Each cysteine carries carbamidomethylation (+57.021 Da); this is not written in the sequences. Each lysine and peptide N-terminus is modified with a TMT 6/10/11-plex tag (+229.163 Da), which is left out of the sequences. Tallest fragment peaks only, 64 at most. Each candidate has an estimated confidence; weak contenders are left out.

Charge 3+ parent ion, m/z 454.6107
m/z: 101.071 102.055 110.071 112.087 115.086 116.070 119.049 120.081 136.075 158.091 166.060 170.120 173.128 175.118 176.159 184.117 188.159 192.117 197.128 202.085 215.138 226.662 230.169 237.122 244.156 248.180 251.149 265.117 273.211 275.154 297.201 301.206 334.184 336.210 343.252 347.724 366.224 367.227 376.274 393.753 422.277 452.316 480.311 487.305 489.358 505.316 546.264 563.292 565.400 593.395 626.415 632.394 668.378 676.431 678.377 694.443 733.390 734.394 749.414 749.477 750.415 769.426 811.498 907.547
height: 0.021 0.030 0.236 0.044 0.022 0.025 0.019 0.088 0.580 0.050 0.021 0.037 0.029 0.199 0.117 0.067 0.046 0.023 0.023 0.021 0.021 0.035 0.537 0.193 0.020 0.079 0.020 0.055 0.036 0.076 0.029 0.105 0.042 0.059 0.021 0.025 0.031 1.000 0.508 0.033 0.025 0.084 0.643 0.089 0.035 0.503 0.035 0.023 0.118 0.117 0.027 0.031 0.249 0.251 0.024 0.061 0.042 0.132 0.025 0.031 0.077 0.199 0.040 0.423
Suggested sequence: HILTYEK
Probability correct: 99%
Monoisotopic mass: 1360.8120 Da
Error: -1.3 ppm
Cleavages seen: 6 of 6
From protein: Spectrin beta chain (NEMVEDRAFT_v1g165235, A7S1C0)
Position in protein: 1913-1919
Organism: Nematostella vectensis
Interpreted peaks: 367.227 is b1 | 480.311 is b2 | 136.075 is immonium Y | 230.169 is cleaved tag | 376.274 is y1 | 505.316 is y2 | 676.431 is b4-H2O | 668.378 is y3 | 110.071 is immonium H | 769.426 is y4 | 237.122 is int(TY-CO) | 565.400 is a3 | 593.395 is b3 | 487.305 is y2-H2O | 452.316 is a2 | 184.117 is b1++ | 694.443 is b4 | 265.117 is int(TY) | 102.055 is immonium E | 297.201 is b3++ | 347.724 is b4++ | 197.128 is int(LT-H2O) | 215.138 is int(LT) | 244.156 is y2-H2O++

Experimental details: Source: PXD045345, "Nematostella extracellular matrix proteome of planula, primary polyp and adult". In terms of species, the sample is from Nematostella vectensis. Sample conditions: material: decellularized mesoglea (extracellular matrix). The digestion used trypsin. The mass spectrometer used for acquisition was Q Exactive.